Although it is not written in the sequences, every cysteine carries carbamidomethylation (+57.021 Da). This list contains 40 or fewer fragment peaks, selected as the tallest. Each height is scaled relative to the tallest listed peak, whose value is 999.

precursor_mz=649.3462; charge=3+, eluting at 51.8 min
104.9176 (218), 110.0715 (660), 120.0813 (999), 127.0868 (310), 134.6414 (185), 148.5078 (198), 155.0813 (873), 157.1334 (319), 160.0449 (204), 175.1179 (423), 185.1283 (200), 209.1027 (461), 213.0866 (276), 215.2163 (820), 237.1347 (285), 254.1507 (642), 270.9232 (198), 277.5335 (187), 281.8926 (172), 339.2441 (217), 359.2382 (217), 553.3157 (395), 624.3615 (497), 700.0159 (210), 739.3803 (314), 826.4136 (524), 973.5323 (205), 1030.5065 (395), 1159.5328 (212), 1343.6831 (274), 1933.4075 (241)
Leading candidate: GPVLVHALEGFSDAGHAIR - very strong
Formula: C87H136N26O25 | Theoretical neutral mass: 1945.0170 Da | Precursor mass error: -0.1 ppm | Cleavages seen: 12 of 18 | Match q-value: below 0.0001 | Measured neutral mass: 1945.017 Da
Labelled peaks: {"imm H": 110.0715, "imm F": 120.0813, "a2": 127.0868, "b2": 155.0813, "internal-AL-28": 157.1334, "y1": 175.1179, "internal-AL": 185.1283, "internal-HA": 209.1027, "internal-VH": 237.1347, "b3": 254.1507, "y3": 359.2382, "y5": 553.3157, "y6": 624.3615, "y7": 739.3803, "y8": 826.4136, "b10": 973.5323, "y10": 1030.5065, "y11": 1159.5328, "y13": 1343.6831}

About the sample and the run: Sample origin: Mycobacterium tuberculosis. Experimental condition: material: cells; medium: Middlebrook 7H9 with OADC; extract: whole-cell lysate, in-gel trypsin digest. Proteolytic enzyme: trypsin. These spectra were measured on Q Exactive.